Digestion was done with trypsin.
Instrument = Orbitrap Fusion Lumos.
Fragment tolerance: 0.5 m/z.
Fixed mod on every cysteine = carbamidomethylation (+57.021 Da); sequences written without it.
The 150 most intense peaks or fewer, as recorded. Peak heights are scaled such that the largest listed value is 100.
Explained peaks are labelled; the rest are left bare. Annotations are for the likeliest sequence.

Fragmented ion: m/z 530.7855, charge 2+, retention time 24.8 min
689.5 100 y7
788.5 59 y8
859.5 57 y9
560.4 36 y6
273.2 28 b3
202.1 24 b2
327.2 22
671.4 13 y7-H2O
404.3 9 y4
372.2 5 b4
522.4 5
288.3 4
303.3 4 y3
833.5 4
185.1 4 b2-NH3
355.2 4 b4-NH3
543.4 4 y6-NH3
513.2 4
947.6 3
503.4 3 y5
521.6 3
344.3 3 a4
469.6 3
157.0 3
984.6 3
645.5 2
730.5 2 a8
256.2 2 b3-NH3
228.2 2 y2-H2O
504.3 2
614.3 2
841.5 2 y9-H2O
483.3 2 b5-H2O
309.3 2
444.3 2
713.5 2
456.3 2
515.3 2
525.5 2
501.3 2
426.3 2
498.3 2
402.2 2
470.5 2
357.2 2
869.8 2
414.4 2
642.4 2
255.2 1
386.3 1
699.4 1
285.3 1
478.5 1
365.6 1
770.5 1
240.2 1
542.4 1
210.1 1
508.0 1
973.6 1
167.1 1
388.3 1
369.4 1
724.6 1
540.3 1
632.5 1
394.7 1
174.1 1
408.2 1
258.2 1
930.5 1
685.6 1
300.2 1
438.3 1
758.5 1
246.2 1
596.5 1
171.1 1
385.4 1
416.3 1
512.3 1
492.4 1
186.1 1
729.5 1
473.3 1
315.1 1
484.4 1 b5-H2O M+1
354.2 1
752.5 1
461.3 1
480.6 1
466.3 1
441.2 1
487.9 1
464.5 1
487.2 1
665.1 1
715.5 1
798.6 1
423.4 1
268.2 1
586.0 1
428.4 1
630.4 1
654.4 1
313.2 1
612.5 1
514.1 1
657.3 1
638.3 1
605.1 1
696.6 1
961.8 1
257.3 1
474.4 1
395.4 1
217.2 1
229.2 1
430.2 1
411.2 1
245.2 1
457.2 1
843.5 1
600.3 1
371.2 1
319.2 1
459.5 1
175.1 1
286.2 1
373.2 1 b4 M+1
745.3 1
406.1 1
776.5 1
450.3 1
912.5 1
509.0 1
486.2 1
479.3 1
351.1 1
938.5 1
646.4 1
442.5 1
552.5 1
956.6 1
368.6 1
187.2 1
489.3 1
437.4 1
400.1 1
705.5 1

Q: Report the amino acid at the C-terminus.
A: K (lysine).

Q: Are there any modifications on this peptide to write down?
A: Negative.

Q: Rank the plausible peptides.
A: SNAVEGVTGVK, 0.99

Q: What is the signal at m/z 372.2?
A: The peak at m/z 372.2 belongs to b4, i.e. the first 4 residues (SNAV), charge 1+.